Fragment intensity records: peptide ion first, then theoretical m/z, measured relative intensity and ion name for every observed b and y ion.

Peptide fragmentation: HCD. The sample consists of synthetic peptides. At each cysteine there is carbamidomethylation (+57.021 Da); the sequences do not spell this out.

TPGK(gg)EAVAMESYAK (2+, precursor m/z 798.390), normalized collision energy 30
```text
- 747.867=999 (y13++)
- 1098.514=569 (y10)
- 799.365=490 (y7)
- 969.471=410 (y9)
- 898.434=270 (y8)
- 468.245=230 (y4)
- 699.340=220 (y12++)
- 218.150=210 (y2)
- 498.267=190 (b4)
- 597.288=180 (y5)
- 147.113=160 (y1)
- 728.328=160 (y6)
- 797.415=140 (b7)
- 1397.673=140 (y12)
- 381.213=130 (y3)
- 670.829=120 (y11++)
- 199.108=110 (b2)
- 627.310=100 (b5)
- 698.347=100 (b6)
- 868.452=80 (b8)
- 999.493=70 (b9)
- 500.250=60 (b9++)
- 1215.567=50 (b11)
- 1340.651=50 (y11)
- 256.129=40 (b3)
- 1128.535=40 (b10)
- 564.771=30 (b10++)
- 608.287=30 (b11++)
- 1378.631=20 (b12)
```

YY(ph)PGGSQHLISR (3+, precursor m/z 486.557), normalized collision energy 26
```text
- 526.286=999 (y10++)
- 407.100=260 (b2)
- 477.759=90 (y9++)
- 647.801=70 (y11++)
- 488.319=60 (y4)
- 375.235=50 (y3)
- 625.378=40 (y5)
- 175.119=30 (y1)
- 449.249=30 (y8++)
- 954.512=30 (y9)
- 262.151=20 (y2)
- 313.193=20 (y5++)
- 485.676=20 (b8++)
```

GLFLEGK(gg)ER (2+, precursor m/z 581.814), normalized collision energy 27
```text
- 732.363=999 (y5)
- 603.321=719 (y4)
- 845.448=599 (y6)
- 318.181=490 (b3)
- 496.762=390 (y7++)
- 992.516=250 (y7)
- 423.227=110 (y6++)
- 171.113=90 (b2)
- 431.265=70 (b4)
- 304.162=60 (y2)
- 546.299=60 (y3)
- 560.308=50 (b5)
- 175.119=40 (y1)
- 553.304=30 (y8++)
- 859.467=20 (b7)
- 366.685=10 (y5++)
- 988.510=10 (b8)
```

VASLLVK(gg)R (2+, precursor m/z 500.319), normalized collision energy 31
```text
- 829.525=999 (y6)
- 629.409=889 (y4)
- 516.325=639 (y3)
- 171.113=380 (b2)
- 900.562=300 (y7)
- 742.493=290 (y5)
- 258.145=210 (b3)
- 417.257=190 (y2)
- 175.119=140 (y1)
- 315.208=70 (y4++)
- 371.229=60 (b4)
- 415.266=60 (y6++)
- 371.750=50 (y5++)
- 484.313=40 (b5)
- 450.785=30 (y7++)
```

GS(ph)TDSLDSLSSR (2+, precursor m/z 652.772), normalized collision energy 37
```text
- 664.326=999 (y6)
- 549.299=789 (y5)
- 864.442=709 (y8)
- 979.469=470 (y9)
- 777.410=410 (y7)
- 175.119=330 (y1)
- 349.183=310 (y3)
- 462.267=180 (y4)
- 262.151=110 (y2)
```

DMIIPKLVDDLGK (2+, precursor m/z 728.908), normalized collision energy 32
```text
- 984.572=999 (y9)
- 247.075=889 (b2)
- 360.159=749 (b3)
- 492.790=270 (y9++)
- 204.134=140 (y2)
- 317.218=130 (y3)
- 759.425=130 (y7)
- 1097.656=130 (y10)
- 549.332=90 (y10++)
- 646.341=90 (y6)
- 432.245=80 (y4)
- 547.272=80 (y5)
- 887.520=70 (y8)
- 147.113=60 (y1)
- 473.243=40 (b4)
- 444.263=30 (y8++)
- 1140.597=30 (b10)
- 1210.741=30 (y11)
- 605.874=20 (y11++)
- 671.394=20 (y12++)
- 811.475=20 (b7)
- 1025.570=10 (b9)
```

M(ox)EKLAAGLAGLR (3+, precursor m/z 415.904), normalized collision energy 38
```text
- 416.262=999 (y4)
- 345.224=410 (y3)
- 175.119=280 (y1)
- 586.367=160 (y6)
- 529.346=70 (y5)
- 277.085=50 (b2)
- 288.203=50 (y2)
- 518.264=40 (b4)
- 657.404=40 (y7)
- 717.360=40 (b7)
- 405.180=30 (b3)
- 589.301=30 (b5)
- 728.441=20 (y8)
- 329.206=10 (y7++)
```

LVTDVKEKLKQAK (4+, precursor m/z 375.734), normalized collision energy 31
```text
- 644.385=999 (y11++)
- 486.814=949 (y8++)
- 536.348=839 (y9++)
- 593.861=759 (y10++)
- 429.926=619 (y11+++)
- 357.901=450 (y9+++)
- 147.113=350 (y1)
- 844.525=280 (y7)
- 213.160=270 (b2)
- 358.245=260 (y6++)
- 474.303=260 (y4)
- 218.150=230 (y2)
- 587.388=230 (y5)
- 422.766=200 (y7++)
- 346.208=190 (y3)
- 715.482=170 (y6)
- 462.949=150 (y12+++)
- 396.243=130 (y10+++)
- 972.620=70 (y8)
- 294.197=60 (y5++)
- 457.271=60 (b8++)
- 429.234=40 (b4)
- 314.207=20 (b3)
- 324.878=20 (y8+++)
- 282.180=10 (y7+++)
```